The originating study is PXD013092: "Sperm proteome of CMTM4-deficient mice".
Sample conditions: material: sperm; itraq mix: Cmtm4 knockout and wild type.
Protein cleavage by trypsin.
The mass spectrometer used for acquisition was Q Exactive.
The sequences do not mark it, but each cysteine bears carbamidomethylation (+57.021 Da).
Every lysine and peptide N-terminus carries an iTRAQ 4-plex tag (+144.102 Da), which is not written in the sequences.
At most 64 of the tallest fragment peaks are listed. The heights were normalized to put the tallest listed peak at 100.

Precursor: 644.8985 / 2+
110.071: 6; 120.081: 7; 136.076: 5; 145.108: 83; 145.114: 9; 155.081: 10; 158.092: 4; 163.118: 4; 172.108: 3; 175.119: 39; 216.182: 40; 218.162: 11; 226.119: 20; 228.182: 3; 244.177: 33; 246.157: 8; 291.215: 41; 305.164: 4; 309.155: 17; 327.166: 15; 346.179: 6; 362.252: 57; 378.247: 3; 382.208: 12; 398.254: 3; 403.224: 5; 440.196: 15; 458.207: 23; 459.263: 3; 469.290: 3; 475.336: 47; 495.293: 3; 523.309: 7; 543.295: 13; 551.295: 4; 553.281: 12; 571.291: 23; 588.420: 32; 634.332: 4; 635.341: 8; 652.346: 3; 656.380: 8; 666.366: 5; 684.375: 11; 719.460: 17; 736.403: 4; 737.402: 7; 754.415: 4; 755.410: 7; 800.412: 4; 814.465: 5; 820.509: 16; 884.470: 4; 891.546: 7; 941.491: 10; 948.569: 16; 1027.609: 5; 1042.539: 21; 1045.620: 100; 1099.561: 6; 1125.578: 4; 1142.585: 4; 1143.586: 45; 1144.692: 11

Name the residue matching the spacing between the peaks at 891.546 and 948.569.
Peak-to-peak difference 57.023; matches glycine (G), residue mass 57.021.

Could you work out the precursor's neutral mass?
Neutral mass: 1287.782 Da; formula: (m/z − 1.00728) × 2.

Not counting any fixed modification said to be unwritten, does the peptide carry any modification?
No, nothing to report.

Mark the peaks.
145.108 cleaved tag, 155.081 int(PG), 216.182 a1+, 226.119 int(PGA), 244.177 b1+, 291.215 y1+, 327.166 int(PGAT), 346.179 int(TML), 362.252 y2+, 398.254 b3+, 458.207 int(PGATM), 459.263 int(TMLL), 469.290 b4+, 475.336 y3+, 523.309 y9++, 571.291 int(PGATML), 588.420 y4+, 719.460 y5+, 814.465 b7+, 820.509 y6+, 891.546 y7+, 948.569 y8+, 1027.609 y9-H2O+, 1045.620 y9+

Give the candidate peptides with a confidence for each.
VPGATMLLAK
P(correct): 99%
Other candidates: none